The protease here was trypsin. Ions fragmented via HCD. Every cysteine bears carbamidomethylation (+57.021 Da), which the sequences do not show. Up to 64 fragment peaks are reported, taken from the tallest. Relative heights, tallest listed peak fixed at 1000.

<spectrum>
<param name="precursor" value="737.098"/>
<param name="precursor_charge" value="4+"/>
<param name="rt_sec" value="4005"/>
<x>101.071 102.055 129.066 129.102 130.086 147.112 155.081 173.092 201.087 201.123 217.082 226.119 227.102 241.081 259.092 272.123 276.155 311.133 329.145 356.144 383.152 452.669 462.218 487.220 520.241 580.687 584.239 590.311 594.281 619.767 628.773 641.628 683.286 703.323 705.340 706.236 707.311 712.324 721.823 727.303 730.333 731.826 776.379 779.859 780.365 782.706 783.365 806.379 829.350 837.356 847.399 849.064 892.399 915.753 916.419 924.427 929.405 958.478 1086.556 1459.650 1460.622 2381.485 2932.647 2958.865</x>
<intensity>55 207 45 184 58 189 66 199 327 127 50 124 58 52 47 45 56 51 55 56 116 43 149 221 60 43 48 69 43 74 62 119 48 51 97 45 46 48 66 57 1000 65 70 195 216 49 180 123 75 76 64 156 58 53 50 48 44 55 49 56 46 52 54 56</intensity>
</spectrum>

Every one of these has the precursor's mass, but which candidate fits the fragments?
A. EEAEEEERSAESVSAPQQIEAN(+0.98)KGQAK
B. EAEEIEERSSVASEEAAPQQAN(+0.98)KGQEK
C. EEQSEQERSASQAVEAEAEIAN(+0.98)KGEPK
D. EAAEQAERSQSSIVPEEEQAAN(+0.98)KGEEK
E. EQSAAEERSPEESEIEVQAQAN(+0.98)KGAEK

EAAEQAERSQSSIVPEEEQAAN(+0.98)KGEEK, listed as D. Matched ions (b and y): 2 for A, 4 for B, 4 for C, 17 for D and 3 for E.

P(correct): 99%
Identified fragments: imm. Q at 101.071, a1 at 102.055, y1-H2O at 129.102, y1-NH3 at 130.086, y1 at 147.112, a2 at 173.092, b2 at 201.087, int SI at 201.123, int PE at 227.102, int EE-H2O at 241.081, int EE at 259.092, b3 at 272.123, y2 at 276.155, int AEQ-H2O at 311.133, int AEQ at 329.145, int PEE at 356.144, b4-H2O at 383.152, y4 at 462.218, y13+++ at 487.220, y14+++ at 520.241, y5 at 590.311, b12-H2O++ at 628.773, y6 at 705.340, y13-NH3++ at 721.823, y13++ at 730.333, y7 at 776.379, y14++ at 779.859, y14++ M+1 at 780.365, y21+++ at 782.706, y22+++ at 806.379, y23+++ at 849.064, y25+++ at 915.753, y13 at 1459.650